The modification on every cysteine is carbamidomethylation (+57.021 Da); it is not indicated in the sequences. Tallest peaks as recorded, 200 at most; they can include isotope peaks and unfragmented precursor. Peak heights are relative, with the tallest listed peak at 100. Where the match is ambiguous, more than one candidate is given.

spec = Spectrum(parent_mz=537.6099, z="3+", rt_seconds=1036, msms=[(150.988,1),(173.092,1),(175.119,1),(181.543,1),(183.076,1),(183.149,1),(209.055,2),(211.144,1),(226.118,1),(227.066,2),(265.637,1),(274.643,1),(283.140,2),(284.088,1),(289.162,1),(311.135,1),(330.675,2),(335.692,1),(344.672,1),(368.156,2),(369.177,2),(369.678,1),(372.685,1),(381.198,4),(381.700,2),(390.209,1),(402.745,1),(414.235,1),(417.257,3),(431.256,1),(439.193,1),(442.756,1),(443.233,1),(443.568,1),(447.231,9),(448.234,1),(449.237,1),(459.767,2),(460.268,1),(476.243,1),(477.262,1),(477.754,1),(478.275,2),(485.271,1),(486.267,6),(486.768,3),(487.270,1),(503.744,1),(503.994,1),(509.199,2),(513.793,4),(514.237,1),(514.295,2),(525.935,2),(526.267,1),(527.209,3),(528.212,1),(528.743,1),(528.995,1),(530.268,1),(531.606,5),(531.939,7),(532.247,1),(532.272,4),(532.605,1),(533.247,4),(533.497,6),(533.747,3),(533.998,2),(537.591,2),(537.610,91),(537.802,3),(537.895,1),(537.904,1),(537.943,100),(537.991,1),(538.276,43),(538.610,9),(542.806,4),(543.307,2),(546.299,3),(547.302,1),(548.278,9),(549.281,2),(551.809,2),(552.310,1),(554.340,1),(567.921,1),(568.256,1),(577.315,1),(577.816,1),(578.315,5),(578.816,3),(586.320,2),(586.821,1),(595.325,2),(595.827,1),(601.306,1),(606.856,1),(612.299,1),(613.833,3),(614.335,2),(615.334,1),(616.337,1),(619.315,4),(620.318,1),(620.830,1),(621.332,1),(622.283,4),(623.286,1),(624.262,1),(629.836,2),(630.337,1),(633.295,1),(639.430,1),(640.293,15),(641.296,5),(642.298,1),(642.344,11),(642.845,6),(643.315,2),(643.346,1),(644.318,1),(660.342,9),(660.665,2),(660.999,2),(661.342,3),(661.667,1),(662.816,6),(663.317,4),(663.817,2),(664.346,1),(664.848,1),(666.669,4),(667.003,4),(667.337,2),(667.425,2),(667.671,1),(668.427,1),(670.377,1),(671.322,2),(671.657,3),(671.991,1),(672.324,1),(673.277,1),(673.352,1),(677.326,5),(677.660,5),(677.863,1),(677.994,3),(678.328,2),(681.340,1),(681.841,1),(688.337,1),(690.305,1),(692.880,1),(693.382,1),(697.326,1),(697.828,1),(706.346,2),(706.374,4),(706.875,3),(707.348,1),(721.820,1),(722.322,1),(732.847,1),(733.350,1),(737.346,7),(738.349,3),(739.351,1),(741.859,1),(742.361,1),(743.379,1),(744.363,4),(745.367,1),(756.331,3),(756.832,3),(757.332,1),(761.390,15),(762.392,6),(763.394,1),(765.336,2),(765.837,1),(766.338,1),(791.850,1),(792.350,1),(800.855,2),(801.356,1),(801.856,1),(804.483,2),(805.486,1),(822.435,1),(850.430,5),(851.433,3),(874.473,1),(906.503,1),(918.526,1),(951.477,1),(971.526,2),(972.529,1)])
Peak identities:
* 537.61 = precursor+++
* 761.39 = y6+
* 640.29 = b6+
* 660.34 = y5+
* 737.35 = b7+
* 531.94 = precursor-NH3+++
* 486.27 = y8++
* 762.39 = y6+ 13C
* 531.61 = precursor-H2O+++
* 850.43 = b8+
* 641.30 = b6+ 13C
* 622.28 = b6-H2O+
* 532.27 = precursor-NH3+++ 13C
* 381.20 = y6++
* 744.36 = y6-NH3+
* 542.81 = y9++
* 486.77 = y8++ 13C
* 546.30 = y4+
* 661.34 = y5+ 13C
* 738.35 = b7+ 13C
* 851.43 = b8+ 13C
* 527.21 = b5+
* 417.26 = y3+
* 971.53 = y8+
* 543.31 = y9++ 13C
* 643.32 = y5-NH3+
* 227.07 = b2+
* 369.18 = b7++
* 381.70 = y6++ 13C
* 509.20 = b5-H2O+
* 330.68 = y5++
* 209.06 = b2-H2O+
* 183.15 = internal IP-CO
* 692.88 = y12++
* 874.47 = y7+
* 623.29 = b6-H2O+ 13C
* 972.53 = y8+ 13C
* 745.37 = y6-NH3+ 13C
* 532.61 = precursor-NH3+++ 13C2
* 763.39 = y6+ 13C2
* 693.38 = y12++ 13C
* 743.38 = y6-H2O+
* 612.30 = a6+
* 369.68 = b7++ 13C
* 514.24 = internal NENR
* 284.09 = b3+
* 487.27 = y8++ 13C2
* 606.86 = y10++
* 644.32 = y5-NH3+ 13C
* 477.75 = y8-NH3++
* 822.44 = a8+
* 477.26 = y8-H2O++
* 476.24 = b9++
* 739.35 = b7+ 13C2
* 528.21 = b5+ 13C
* 372.69 = y6-NH3++
* 642.30 = b6+ 13C2
* 951.48 = b9+
* 414.24 = internal GDKI
* 547.30 = y4+ 13C
* 211.14 = internal IP
Shortlist:
1. EN[Ammonia-loss]GDKIPITNENRK, probability 75%
Observed mass: 1609.808 Da

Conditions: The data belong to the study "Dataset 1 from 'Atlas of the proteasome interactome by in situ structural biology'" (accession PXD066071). Source species: Homo sapiens. In situ photo-crosslinking (SDA, UV) of HCT116 cells with a tagged proteasome subunit, followed by pull-down and crosslinking mass spectrometry to map proteasome interactions. These runs are size-exclusion fractions of enriched crosslinked peptides from the 26S proteasome, measured with a BoxCar method. Conditions of this sample: treatment: in situ SDA crosslinking with UV; fraction: SEC fraction 10. The proteins had been digested by trypsin. The data come from Orbitrap Eclipse.